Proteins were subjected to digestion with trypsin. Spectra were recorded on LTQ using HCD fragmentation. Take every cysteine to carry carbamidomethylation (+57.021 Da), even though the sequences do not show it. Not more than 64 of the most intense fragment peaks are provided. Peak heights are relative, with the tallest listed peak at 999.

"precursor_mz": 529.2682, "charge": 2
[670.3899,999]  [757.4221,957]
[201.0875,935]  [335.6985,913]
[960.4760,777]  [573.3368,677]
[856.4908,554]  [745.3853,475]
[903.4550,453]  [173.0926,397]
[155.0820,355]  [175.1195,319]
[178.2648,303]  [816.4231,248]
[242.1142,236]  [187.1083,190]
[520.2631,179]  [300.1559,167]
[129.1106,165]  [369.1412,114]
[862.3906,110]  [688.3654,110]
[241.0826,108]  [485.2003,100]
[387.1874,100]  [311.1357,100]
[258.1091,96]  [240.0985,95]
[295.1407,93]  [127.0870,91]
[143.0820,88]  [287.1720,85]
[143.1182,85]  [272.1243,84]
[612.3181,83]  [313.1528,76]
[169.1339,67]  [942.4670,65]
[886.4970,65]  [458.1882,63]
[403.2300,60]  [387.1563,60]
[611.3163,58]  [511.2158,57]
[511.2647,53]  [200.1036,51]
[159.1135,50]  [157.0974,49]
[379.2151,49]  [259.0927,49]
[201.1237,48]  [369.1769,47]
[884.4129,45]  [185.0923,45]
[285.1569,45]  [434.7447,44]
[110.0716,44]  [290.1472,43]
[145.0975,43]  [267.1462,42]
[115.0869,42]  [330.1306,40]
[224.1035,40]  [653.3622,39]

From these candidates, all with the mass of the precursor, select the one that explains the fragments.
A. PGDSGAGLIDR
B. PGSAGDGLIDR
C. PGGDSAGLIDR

B, that is, PGSAGDGLIDR. The matched b and y ions number 9 for A, 14 for B and 9 for C.

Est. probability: 99%
Identified fragments: 175.1195: y1, 290.1472: y2, 403.2300: y3, 573.3368: y5, 287.1720: y5++, 688.3654: y6, 745.3853: y7, 816.4231: y8, 903.4550: y9, 960.4760: y10, 155.0820: b2, 242.1142: b3, 313.1528: b4, 485.2003: b6, 942.4670: y10-H2O, 224.1035: b3-H2O, 295.1407: b4-H2O, 127.0870: a2, 285.1569: a4, 520.2631: prec-H2O++